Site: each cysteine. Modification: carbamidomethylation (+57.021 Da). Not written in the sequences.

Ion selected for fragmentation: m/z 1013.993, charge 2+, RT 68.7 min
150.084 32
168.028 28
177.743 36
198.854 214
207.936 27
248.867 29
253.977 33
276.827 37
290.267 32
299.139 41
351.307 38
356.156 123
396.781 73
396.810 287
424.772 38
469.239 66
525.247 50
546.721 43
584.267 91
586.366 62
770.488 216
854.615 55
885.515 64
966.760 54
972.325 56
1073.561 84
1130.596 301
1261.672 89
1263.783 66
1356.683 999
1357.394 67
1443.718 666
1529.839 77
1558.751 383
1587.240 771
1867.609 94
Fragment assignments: y5 at 586.366 | y7 +AL at 770.488 | y8 +D at 885.515 | y11 +GGM at 1130.596 | y13 +PE at 1356.683 | y14 +S at 1443.718 | y15 +D at 1558.751 | b4 at 356.156 | b5 +L at 469.239 | b6 +D at 584.267
Possible sequences:
  PSGNLDSPEGGMDALLQVAR (confidence 0.90)
PTMs: none
Elemental formula: C84H139N25O31S
Calculated mass: 2025.9790 Da

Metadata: The sample material stems from Schistosoma mansoni. Sample details: material: esophageal fragment of adult worm; time: adult, 45 days after mouse infection. Proteolysis: trypsin. Data were collected on Q Exactive HF.